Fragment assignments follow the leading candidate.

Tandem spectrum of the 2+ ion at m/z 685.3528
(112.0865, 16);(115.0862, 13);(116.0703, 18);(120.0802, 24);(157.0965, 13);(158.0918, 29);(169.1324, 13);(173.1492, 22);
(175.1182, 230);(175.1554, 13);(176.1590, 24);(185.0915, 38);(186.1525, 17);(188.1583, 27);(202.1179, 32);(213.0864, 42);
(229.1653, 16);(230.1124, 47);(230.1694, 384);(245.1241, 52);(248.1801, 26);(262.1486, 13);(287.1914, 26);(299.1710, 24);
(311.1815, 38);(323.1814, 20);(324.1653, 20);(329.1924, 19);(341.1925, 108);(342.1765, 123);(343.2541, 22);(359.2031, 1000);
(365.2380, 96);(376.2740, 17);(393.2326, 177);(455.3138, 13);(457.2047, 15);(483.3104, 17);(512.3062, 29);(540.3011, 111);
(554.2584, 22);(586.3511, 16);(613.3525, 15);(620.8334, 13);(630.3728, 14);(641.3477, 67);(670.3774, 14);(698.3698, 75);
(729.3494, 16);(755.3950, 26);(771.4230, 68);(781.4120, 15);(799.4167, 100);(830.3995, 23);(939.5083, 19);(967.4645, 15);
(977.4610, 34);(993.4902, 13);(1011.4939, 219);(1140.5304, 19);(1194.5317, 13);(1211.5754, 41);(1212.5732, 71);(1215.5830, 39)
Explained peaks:
175.1182	y1
262.1486	y2
359.2031	y3
729.3494	y7
830.3995	y8
977.4610	y9
393.2326	b1
540.3011	b2
641.3477	b3
698.3698	b4
799.4167	b5
1011.4939	b7
158.0918	y1-17
245.1241	y2-17
341.1925	y3-18
342.1765	y3-17
457.2047	y4-17
554.2584	y5-17
781.4120	b5-18
993.4902	b7-18
365.2380	a1
512.3062	a2
613.3525	a3
670.3774	a4
771.4230	a5
157.0965	PS-28 internal
185.0915	PS internal
213.0864	PD internal
112.0865	imm R-17
120.0802	imm F
230.1694	intact tag
Call: [TMT6plex]-YFTGTPDPSR
How sure: confident, 99%
Could also be: none found
PTMs: a TMT 6/10/11-plex tag on the N-terminus
Chemical formula: C59[13C]4H93N14[15N]O19
Precursor mass error: +2.5 ppm
Matched intensity: 80%
Peptide ends: one end was not made by the enzyme

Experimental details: The study's record names Homo sapiens and Mus musculus. Sample conditions: method: TMT isobaric labelling, high pH reversed-phase fractionation, nanoLC-MS/MS DDA; fraction: fraction 11. Proteolysis was carried out with trypsin. Peptides were fragmented with HCD.